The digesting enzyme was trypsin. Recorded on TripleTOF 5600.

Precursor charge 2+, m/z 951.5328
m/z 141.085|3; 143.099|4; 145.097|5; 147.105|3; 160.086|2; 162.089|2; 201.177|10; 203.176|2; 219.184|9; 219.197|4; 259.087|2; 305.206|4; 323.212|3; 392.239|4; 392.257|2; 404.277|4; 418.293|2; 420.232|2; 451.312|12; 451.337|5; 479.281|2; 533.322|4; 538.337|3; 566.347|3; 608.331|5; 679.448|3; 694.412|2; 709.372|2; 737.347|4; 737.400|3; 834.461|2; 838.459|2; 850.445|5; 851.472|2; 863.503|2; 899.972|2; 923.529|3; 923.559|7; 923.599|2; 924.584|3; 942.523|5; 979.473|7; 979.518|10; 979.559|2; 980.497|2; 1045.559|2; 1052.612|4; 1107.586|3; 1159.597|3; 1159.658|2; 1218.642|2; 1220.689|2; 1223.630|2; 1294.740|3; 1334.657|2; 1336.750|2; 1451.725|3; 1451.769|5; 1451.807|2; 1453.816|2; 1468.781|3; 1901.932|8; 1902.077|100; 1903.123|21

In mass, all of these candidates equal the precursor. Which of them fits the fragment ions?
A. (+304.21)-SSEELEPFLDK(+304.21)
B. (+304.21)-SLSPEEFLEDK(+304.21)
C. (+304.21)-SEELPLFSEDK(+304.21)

Best fit: A
Count of matched b and y ions: 12 for A, 4 for B and 4 for C.

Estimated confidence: 0.99
What each peak is: y1 = 451.312 | y2 = 566.347 | y5 = 923.559 | y6 = 1052.612 | y8 = 1294.740 | b1 = 392.239 | b2 = 479.281 | b3 = 608.331 | b5 = 850.445 | b6 = 979.473 | b8 = 1223.630 | b10 = 1451.725 | parent-H2O(2+) = 942.523